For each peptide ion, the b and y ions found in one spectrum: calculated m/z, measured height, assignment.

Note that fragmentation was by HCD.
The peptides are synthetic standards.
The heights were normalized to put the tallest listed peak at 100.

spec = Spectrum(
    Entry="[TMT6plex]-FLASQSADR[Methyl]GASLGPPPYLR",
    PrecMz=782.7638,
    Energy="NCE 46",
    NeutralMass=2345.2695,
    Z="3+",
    peak_mz=np.array([175.119, 288.203, 377.239, 490.323, 548.319, 561.360, 645.372, 648.392, 649.372, 674.365, 717.881, 742.425, 774.423, 776.450, 799.446, 802.933, 863.482, 912.530, 934.520, 999.562, 1049.547, 1127.621]),
    i=np.array([100, 15, 82, 50, 23, 54, 22, 25, 17, 6, 32, 25, 17, 18, 32, 61, 9, 9, 5, 15, 12, 23]),
    ann=["y1", "y2", "b1", "b2", "y4", "b3", "y5", "b4", "y12^2", "b11^2", "b12^2", "y6", "b13^2", "b5", "y7", "b14^2", "b6", "y8", "b7", "y9", "b8", "y11"]
)

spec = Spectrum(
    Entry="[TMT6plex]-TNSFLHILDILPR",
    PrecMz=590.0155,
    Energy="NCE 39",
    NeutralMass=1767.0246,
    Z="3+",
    peak_mz=np.array([175.119, 272.172, 331.218, 385.256, 445.261, 465.256, 488.801, 498.340, 521.798, 532.293, 613.367, 635.853, 679.361, 726.451, 792.445, 839.535, 929.504, 976.594]),
    i=np.array([6, 15, 3, 6, 6, 35, 7, 59, 6, 38, 27, 9, 73, 72, 100, 45, 5, 15]),
    ann=["y1", "y2", "b1", "y3", "b2", "b6^2", "y8^2", "y4", "b7^2", "b3", "y5", "b9^2", "b4", "y6", "b5", "y7", "b6", "y8"]
)

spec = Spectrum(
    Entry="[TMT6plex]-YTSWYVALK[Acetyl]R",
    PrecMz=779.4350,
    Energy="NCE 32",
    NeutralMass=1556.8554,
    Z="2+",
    peak_mz=np.array([175.119, 345.224, 393.234, 458.309, 494.281, 529.346, 581.313, 628.414, 767.393, 791.477, 930.456, 977.557, 1029.524, 1064.589, 1100.561, 1165.636, 1213.646, 1383.751]),
    i=np.array([100, 11, 86, 11, 42, 24, 39, 17, 48, 42, 58, 22, 48, 40, 65, 57, 26, 17]),
    ann=["y1", "y2", "b1", "y3", "b2", "y4", "b3", "y5", "b4", "y6", "b5", "y7", "b6", "y8", "b7", "y9", "b8", "b9"]
)

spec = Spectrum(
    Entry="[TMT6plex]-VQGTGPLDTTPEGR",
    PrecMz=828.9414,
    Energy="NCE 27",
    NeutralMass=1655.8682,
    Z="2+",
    peak_mz=np.array([175.119, 232.140, 329.239, 457.297, 458.236, 514.319, 559.283, 615.366, 660.331, 664.826, 672.388, 775.358, 882.525, 985.495, 997.552, 1042.516, 1098.599, 1143.564, 1199.647, 1200.585, 1328.644, 1425.742, 1482.764]),
    i=np.array([10, 47, 58, 32, 21, 11, 6, 18, 100, 2, 12, 6, 7, 6, 49, 8, 4, 3, 11, 16, 12, 5, 2]),
    ann=["y1", "y2", "b1", "b2", "y4", "b3", "y5", "b4", "y6", "y13^2", "b5", "y7", "b7", "y9", "b8", "y10", "b9", "y11", "b10", "y12", "y13", "b12", "b13"]
)

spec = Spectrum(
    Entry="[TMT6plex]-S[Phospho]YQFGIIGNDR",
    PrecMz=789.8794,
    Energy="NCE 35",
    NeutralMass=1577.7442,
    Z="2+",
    peak_mz=np.array([175.119, 290.146, 397.169, 404.189, 446.238, 461.210, 574.294, 687.378, 688.290, 744.400, 835.359, 891.468, 892.380, 1005.464, 1019.527, 1118.548, 1182.590, 1289.613]),
    i=np.array([100, 9, 24, 5, 3, 23, 23, 9, 11, 31, 5, 28, 11, 9, 17, 3, 27, 3]),
    ann=["y1", "y2", "b1", "y3", "y8^2", "y4", "y5", "y6", "b3", "y7", "b4", "y8", "b5", "b6", "y9", "b7", "y10", "b9"]
)

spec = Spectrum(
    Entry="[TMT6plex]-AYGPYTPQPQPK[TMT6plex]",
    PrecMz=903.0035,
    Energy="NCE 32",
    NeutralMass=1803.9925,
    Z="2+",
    peak_mz=np.array([301.207, 376.276, 462.279, 464.271, 473.328, 512.803, 521.292, 601.387, 618.345, 642.861, 671.372, 698.440, 752.904, 781.408, 826.498, 882.456, 923.551, 1024.599, 1107.567, 1187.662, 1284.715, 1332.679, 1341.736, 1504.800]),
    i=np.array([24, 5, 2, 25, 100, 1, 24, 3, 3, 1, 2, 66, 2, 20, 2, 55, 53, 9, 34, 2, 9, 20, 11, 6]),
    ann=["b1", "y1", "y6^2", "b2", "y2", "y7^2", "b3", "y3", "b4", "y9^2", "y10^2", "y4", "y11^2", "b5", "y5", "b6", "y6", "y7", "b8", "y8", "y9", "b10", "y10", "y11"]
)

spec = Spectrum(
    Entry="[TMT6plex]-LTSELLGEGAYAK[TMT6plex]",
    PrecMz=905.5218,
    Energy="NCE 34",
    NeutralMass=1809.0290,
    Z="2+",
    peak_mz=np.array([343.254, 376.276, 444.302, 447.313, 531.334, 610.376, 660.377, 681.413, 738.435, 773.461, 867.477, 886.545, 924.499, 943.566, 1037.583, 1072.609, 1129.630, 1150.667, 1200.667, 1279.710, 1363.731, 1366.742, 1434.768, 1467.789]),
    i=np.array([87, 80, 44, 60, 24, 46, 97, 17, 73, 94, 22, 82, 100, 22, 45, 37, 15, 28, 24, 10, 14, 14, 9, 24]),
    ann=["b1", "y1", "b2", "y2", "b3", "y3", "b4", "y4", "y5", "b5", "y6", "b6", "y7", "b7", "y8", "b8", "b9", "y9", "b10", "y10", "b11", "y11", "b12", "y12"]
)